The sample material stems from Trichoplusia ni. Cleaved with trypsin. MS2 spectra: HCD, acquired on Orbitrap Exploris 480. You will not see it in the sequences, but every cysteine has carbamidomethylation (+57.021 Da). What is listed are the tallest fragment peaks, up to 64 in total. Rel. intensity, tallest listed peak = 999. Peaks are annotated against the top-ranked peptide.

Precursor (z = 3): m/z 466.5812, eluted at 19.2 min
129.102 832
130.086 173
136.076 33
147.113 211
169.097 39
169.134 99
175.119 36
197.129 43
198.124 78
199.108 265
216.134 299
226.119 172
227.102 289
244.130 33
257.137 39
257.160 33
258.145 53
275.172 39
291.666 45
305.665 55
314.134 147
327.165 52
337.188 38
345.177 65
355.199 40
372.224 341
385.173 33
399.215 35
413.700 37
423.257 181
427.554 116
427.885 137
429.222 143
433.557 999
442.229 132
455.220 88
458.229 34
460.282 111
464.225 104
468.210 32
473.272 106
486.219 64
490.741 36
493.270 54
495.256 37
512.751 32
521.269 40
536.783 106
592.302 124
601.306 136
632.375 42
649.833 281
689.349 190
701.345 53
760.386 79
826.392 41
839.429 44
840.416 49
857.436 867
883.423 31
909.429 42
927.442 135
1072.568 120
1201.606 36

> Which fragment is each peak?
147.113 y1
275.172 y2
372.224 y3
473.272 y4
689.349 y6
345.177 y6^2
760.386 y7
857.436 y8
429.222 y8^2
493.270 y9^2
1072.568 y10
536.783 y10^2
1201.606 y11
601.306 y11^2
649.833 y12^2
433.557 y12^3
197.129 b2
355.199 b7^2
129.102 y1-H2O
130.086 y1-NH3
257.160 y2-H2O
258.145 y2-NH3
839.429 y8-H2O
840.416 y8-NH3
592.302 y11-H2O^2
169.134 a2
169.097 internal PA
198.124 internal PQ-CO
199.108 internal TP
216.134 internal SK
226.119 internal PQ
227.102 internal PE
314.134 internal PES
327.165 internal TPQ
385.173 internal PASE
442.229 internal PESK
486.219 internal PASET

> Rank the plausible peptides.
1. VPESKPASETPQK (confidence 0.99)